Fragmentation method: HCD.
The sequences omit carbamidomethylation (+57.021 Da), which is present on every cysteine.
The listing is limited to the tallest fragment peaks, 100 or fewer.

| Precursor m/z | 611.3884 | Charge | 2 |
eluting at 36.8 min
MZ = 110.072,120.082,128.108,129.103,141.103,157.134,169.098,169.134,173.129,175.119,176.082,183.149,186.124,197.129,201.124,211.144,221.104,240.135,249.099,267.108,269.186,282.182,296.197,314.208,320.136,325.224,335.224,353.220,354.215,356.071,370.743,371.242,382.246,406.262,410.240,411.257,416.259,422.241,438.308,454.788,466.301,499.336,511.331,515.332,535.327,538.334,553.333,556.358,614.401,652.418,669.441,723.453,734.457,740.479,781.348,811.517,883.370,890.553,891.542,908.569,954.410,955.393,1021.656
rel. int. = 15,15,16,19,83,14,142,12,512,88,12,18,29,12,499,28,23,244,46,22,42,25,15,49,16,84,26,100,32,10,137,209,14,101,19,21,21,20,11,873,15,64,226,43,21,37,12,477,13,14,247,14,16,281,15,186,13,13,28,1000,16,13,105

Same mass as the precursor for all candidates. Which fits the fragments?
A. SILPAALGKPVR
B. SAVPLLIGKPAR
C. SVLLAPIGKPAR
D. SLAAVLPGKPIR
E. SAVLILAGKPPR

Answer: A
b and y ions with a match: 18 for A, 1 for B, 1 for C, 4 for D and 1 for E.

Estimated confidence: 99%
Ion assignments: 141.103 -> internal PA-CO, 169.098 -> internal PA, 169.134 -> internal PV-CO, 173.129 -> a(2), 175.119 -> y(1), 183.149 -> internal LP-CO, 186.124 -> internal GK, 197.129 -> internal PV, 201.124 -> b(2), 211.144 -> internal LP, 240.135 -> internal PAA, 282.182 -> internal LPA, 296.197 -> b(3)-H2O, 314.208 -> b(3), 325.224 -> internal KPV, 335.224 -> y(6)^2+, 353.220 -> internal LPAA, 354.215 -> y(3)-NH3, 370.743 -> y(7)^2+, 371.242 -> y(3), 382.246 -> internal GKPV, 406.262 -> y(8)^2+, 410.240 -> internal PAALG, 411.257 -> b(4), 454.788 -> y(9)^2+, 499.336 -> y(4), 511.331 -> y(10)^2+, 515.332 -> b(11)-H2O^2+, 535.327 -> b(6)-H2O, 538.334 -> internal PAALGK, 553.333 -> b(6), 556.358 -> y(5), 652.418 -> y(6)-NH3, 669.441 -> y(6), 740.479 -> y(7), 811.517 -> y(8), 891.542 -> y(9)-NH3, 908.569 -> y(9), 1021.656 -> y(10)